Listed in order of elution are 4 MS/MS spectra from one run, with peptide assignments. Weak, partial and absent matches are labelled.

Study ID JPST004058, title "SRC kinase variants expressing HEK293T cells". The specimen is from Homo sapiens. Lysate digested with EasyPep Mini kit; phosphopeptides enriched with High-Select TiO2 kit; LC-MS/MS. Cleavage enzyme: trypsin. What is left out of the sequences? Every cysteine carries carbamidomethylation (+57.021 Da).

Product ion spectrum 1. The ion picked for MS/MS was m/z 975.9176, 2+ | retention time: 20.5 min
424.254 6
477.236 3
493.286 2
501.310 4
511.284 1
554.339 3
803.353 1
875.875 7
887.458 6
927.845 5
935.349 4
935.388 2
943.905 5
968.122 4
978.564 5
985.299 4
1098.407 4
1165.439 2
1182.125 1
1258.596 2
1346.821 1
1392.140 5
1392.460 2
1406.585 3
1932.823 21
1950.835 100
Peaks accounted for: {"y4": 477.236, "y7 +Y(ph)NT": 935.349, "y9 +TE": 1165.439, "y15^2+": 875.875, "b9": 887.458, "b4-H2O": 424.254, "b5-H2O": 511.284}
Proposed sequence: LSQISAGETEY(ph)NTQDSK 75%; alternatively LSQISAGETEYNT(ph)QDSK 10%; alternatively something unlisted 15%
From protein: Neurobeachin-like protein 1 (NBEAL1, Q6ZS30)
Location: 2678-2694
Species: Homo sapiens

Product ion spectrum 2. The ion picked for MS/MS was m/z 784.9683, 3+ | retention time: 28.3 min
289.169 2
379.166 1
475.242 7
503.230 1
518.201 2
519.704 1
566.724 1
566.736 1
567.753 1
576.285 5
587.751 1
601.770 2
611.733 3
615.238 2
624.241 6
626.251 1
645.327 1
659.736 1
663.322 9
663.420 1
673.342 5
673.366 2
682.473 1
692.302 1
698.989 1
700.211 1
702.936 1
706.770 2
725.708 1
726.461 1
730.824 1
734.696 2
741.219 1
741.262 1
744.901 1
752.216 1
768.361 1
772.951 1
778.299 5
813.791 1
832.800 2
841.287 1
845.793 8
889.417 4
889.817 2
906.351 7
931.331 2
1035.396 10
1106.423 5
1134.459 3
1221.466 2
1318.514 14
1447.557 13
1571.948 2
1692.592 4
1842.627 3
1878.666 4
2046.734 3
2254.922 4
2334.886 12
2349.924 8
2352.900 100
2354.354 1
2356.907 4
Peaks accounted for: {"y3 +WNR": 475.242, "y4 +T": 576.285, "y5 +S": 663.322, "y6 +Y(ph)": 906.351, "y7 +E": 1035.396, "y7^2+": 518.201, "y8 +A": 1106.423, "y9 +D": 1221.466, "b6": 673.342, "b8 +SE": 889.417, "b9^2+ +Y(ph)": 566.724, "b10^2+ +D": 624.241, "b11 +A": 1318.514, "b12 +E": 1447.557, "b13^2+ +Y(ph)": 845.793, "b15 +ST": 1878.666, "b10-H2O^2+": 615.238, "b16-H2O": 2046.734, "precursor": 2352.900}
Proposed sequence: GHLHDLSEY(ph)DAEY(ph)STWNR 99%
From protein: Splicing factor, suppressor of white-apricot homolog (SFSWAP, Q12872)
Location: 78-95
Species: Homo sapiens

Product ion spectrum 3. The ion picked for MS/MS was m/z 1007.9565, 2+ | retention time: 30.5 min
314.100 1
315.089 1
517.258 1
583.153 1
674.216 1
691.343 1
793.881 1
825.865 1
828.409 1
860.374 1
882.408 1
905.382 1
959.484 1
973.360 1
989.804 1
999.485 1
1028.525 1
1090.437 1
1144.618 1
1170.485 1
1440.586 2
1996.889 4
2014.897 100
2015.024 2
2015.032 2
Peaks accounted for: {"y6": 691.343, "y7 +H": 828.409, "y9 +TV": 1028.525, "y15-NH3^2+": 905.382, "b10-NH3": 1170.485, "b15-H2O^2+": 860.374, "precursor": 2014.897}
Proposed sequence: TSQDY(ph)QALTVHDNLAMK 40%; alternatively TS(ph)QDYQALTVHDNLAMK 10%; alternatively T(ph)SQDYQALTVHDNLAMK 10%; alternatively something unlisted 40%

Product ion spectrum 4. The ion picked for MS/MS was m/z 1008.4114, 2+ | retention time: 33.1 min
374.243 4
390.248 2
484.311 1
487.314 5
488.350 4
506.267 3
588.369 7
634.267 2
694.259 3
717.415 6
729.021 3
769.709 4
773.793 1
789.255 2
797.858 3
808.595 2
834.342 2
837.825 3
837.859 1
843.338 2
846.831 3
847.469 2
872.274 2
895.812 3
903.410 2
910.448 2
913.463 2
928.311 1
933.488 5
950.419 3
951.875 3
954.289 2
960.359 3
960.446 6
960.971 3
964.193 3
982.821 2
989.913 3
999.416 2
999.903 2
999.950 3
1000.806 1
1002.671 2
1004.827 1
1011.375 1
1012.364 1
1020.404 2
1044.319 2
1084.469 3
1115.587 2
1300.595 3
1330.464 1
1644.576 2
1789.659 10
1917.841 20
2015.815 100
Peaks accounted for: {"y3 +QVK": 374.243, "y5 +TL": 588.369, "y6 +E": 717.415, "y8 +SE": 933.488, "y14": 1789.659, "y15^2+ +I": 951.875, "b7": 954.289, "b11-H3PO4": 1330.464, "precursor-H2O^2+": 999.416, "precursor-NH3^2+": 999.903, "precursor": 2015.815}
Proposed sequence: IIY(ph)DS(ph)DSESEETLQVK 40%; alternatively IIY(ph)DSDS(ph)ESEETLQVK 35%; alternatively IIYDS(ph)DS(ph)ESEETLQVK 15%
From protein: Replication factor C subunit 1 (RFC1, P35251)
Location: 65-80
Species: Homo sapiens